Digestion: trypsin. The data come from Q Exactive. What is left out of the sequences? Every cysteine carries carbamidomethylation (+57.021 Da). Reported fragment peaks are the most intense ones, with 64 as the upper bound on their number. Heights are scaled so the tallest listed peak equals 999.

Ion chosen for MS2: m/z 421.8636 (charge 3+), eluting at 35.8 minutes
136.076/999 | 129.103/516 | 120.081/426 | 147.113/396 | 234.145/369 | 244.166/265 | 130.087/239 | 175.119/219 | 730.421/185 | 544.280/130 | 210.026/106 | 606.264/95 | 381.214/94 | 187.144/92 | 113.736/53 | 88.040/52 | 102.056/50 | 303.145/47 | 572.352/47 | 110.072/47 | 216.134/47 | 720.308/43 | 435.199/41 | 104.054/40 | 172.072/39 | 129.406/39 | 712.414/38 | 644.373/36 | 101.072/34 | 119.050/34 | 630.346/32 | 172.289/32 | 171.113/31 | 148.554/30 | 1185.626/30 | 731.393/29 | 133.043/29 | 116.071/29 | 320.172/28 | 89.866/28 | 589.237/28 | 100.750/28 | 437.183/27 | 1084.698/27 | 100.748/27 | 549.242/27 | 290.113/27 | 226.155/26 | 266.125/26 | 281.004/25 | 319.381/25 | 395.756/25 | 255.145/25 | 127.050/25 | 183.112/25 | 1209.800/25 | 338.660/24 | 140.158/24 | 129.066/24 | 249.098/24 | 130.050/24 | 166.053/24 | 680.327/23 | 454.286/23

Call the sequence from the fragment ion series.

Precursor (3+) at m/z 421.8636: neutral mass 1262.569 Da.

y ions: C-terminus first, starting mass water plus a proton (19.018):
y1 147.113: +128.095 = K
y2 234.145: +87.032 = S
y3 381.214: +147.069 = F
y4 544.280: +163.066 = Y
Step from the last y ion to MH+: 719.30 = a gap of unknown composition

Reading the b ions from the N-terminus, with a proton (1.007) as the start:
b2 320.172: +319.165 = possibly R + Y
b3 435.199: +115.027 = D
b4 549.242: +114.043 = N
b5 606.264: +57.022 = G
b6 720.308: +114.044 = N

Sequence with mass gaps: [gap 319.165]DNGNYFSK.

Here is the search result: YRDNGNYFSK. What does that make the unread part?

319.165: YR, 319.164 by calculation
Total: 1262.568 Da calculated, 1262.569 Da from the precursor.

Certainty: 99%
Labelled peaks: D immonium = 88.040, F immonium = 120.081, y1-H2O = 129.103, y1-NH3 = 130.087, Y immonium = 136.076, y1 = 147.113, internal-NG = 172.072, y2-H2O = 216.134, y2 = 234.145, b2-NH3 = 303.145, b2 = 320.172, y3 = 381.214, b3 = 435.199, y4 = 544.280, b4 = 549.242, b5-NH3 = 589.237, b5 = 606.264, b6 = 720.308